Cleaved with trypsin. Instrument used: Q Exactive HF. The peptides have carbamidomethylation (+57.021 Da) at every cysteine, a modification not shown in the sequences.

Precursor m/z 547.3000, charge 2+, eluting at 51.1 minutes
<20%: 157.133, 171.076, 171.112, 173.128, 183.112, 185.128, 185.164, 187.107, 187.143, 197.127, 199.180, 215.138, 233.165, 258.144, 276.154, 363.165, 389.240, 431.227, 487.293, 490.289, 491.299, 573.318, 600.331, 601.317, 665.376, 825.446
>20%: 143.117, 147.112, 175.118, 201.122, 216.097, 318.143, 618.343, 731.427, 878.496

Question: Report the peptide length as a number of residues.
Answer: It has 9 residues.

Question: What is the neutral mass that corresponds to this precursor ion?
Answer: 1092.585 Da. Working: subtract the proton mass 1.00728 from the m/z, then multiply by 2.

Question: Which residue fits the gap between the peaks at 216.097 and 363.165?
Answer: A residue mass of 147.068, that of phenylalanine (F), matches the observed gap of 147.068.

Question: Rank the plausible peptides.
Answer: TNFLQTLQ(deam)K (very high)

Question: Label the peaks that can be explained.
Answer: 216.097: b2, 878.496: y7, 731.427: y6, 618.343: y5, 147.112: y1, 490.289: y4, 215.138: int. TL, 601.317: y5-NH3, 258.144: y2-H2O, 187.143: int. TL-CO, 600.331: y5-H2O, 363.165: b3, 276.154: y2, 197.127: int. TL-H2O, 389.240: y3

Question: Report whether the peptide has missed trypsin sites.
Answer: There are none.

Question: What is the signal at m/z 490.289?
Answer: m/z 490.289 is labelled y4, which refers to the last 4 residues (TLQK), charge 1+.